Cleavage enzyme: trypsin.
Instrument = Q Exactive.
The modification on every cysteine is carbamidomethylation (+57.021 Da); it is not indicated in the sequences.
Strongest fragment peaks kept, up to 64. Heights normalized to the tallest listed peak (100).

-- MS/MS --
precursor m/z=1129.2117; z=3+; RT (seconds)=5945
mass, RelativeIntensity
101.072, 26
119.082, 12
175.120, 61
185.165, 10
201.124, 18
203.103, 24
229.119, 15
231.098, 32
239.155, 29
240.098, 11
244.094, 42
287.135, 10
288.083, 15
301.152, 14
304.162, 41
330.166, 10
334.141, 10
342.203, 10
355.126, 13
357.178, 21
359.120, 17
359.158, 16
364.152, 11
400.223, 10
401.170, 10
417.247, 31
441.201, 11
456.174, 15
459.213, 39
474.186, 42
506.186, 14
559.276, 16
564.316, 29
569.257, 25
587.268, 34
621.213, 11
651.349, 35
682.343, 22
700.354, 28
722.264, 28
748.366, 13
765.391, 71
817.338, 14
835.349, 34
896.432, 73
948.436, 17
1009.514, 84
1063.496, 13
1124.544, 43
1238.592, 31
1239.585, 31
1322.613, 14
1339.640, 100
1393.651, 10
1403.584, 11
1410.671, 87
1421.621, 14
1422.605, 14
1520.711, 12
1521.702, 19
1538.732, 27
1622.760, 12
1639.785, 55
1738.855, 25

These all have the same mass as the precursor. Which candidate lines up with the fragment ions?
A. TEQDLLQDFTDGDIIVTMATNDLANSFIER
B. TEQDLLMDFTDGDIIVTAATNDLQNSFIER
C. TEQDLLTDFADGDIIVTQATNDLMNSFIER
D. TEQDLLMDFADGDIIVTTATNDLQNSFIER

C (TEQDLLTDFADGDIIVTQATNDLMNSFIER). Series b and y, matched ions: 11 for A, 11 for B, 22 for C and 11 for D.

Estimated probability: 99%
Peak identities: 175.120: y_1, 304.162: y_2, 417.247: y_3, 564.316: y_4, 651.349: y_5, 765.391: y_6, 896.432: y_7, 1009.514: y_8, 1124.544: y_9, 1238.592: y_10, 1339.640: y_11, 1410.671: y_12, 1538.732: y_13, 1639.785: y_14, 1738.855: y_15, 231.098: b_2, 359.158: b_3, 474.186: b_4, 587.268: b_5, 700.354: b_6, 1063.496: b_9, 1421.621: b_13, 287.135: y_2-NH3, 400.223: y_3-NH3, 748.366: y_6-NH3, 1322.613: y_11-NH3, 1393.651: y_12-NH3, 1520.711: y_13-H2O, 1521.702: y_13-NH3, 1622.760: y_14-NH3, 456.174: b_4-H2O, 569.257: b_5-H2O, 682.343: b_6-H2O, 203.103: a_2, 559.276: a_5, 201.124: internal-VT, 229.119: internal-DL, 244.094: internal-QD, 288.083: internal-DGD, 301.152: internal-TQA, 330.166: internal-LTD, 334.141: internal-DFA, 342.203: internal-DLL, 357.178: internal-QDL, 359.120: internal-ADGD, 364.152: internal-TDF, 401.170: internal-DGDI, 101.072: Imm-Q, 1239.585: y_10 isotope